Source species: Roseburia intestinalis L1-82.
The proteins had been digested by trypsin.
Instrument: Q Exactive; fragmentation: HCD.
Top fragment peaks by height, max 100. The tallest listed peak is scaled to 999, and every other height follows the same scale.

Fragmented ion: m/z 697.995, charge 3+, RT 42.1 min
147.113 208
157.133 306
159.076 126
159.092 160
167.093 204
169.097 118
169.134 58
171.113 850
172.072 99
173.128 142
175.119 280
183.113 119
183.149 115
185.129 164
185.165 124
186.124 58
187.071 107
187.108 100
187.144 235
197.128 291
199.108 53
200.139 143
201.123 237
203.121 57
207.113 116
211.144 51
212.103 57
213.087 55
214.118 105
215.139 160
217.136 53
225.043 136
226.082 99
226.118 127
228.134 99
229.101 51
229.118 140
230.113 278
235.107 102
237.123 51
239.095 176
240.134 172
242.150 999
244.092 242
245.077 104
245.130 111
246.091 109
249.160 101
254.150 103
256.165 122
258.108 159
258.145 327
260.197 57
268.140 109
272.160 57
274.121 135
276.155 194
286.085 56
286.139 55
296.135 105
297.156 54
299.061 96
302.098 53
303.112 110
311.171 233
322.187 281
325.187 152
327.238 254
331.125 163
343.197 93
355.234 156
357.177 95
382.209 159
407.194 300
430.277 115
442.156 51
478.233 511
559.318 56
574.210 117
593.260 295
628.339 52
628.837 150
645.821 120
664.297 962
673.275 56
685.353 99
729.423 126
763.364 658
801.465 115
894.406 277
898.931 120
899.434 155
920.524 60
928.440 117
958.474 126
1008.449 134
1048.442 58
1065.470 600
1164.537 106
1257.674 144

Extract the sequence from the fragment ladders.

Neutral mass 2090.963 Da (precursor m/z 697.995, 3+).

Here is the y series, read from the C-terminus and starting from water plus a proton (19.018):
y1 147.113: +128.095 = K
y2 276.155: +129.042 = E
y3 407.194: +131.039 = M
y4 478.233: +71.039 = A
y5 593.260: +115.027 = D
y6 664.297: +71.037 = A
y7 763.364: +99.067 = V
y8 894.406: +131.042 = M
y9 1008.449: +114.043 = N
y10 1065.470: +57.021 = G
y11 1164.537: +99.067 = V
Subtract the last y ion from the whole peptide (MH+): 927.43 = unidentified residues

Series: b; read from: N-terminus; start: a proton (1.007):
b2 171.113: +170.106 = possibly A + V, or G + L/I (order not shown)
b3 242.150: +71.037 = A
b4 355.234: +113.084 = L/I
b 685.353: +330.119 = unidentified residues
b 928.440: +243.087 = possibly D + Q, or E + N, or G + W (order not shown)

From these steps alone: {170.106}AL{330.119}{243.087}VGNMVADAMEK. Leu and Ile weigh the same, so both are written L.

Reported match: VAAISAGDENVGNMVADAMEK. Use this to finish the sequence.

VA weighs 170.106, for the gap of 170.106.
SAGD weighs 330.118, for the gap of 330.119.
EN weighs 243.086, for the gap of 243.087.
The peptide's calculated mass is 2090.961 Da.

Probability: 99%
Peaks accounted for: y1 147.113; AI-CO internal 157.133; SA internal 159.076; b2 171.113; GN internal 172.072; IS-CO internal 173.128; IS-H2O internal 183.113; AI internal 185.129; NV-CO internal 186.124; AD internal 187.071; IS internal 201.123; NV internal 214.118; EN-H2O internal 226.082; b3 242.150; EN internal 244.092; DE internal 245.077; NM internal 246.091; AIS-H2O internal 254.150; AAI internal 256.165; ADA internal 258.108; y2-H2O 258.145; AIS internal 272.160; y2 276.155; VAD internal 286.139; GDE internal 302.098; GNM internal 303.112; a4 327.238; SAGD internal 331.125; AAIS internal 343.197; b4 355.234; VADA internal 357.177; y3 407.194; y4 478.233; y5 593.260; y6 664.297; b8 685.353; y7 763.364; y8 894.406; b10 928.440; y9 1008.449; y10-NH3 1048.442; y10 1065.470; y11 1164.537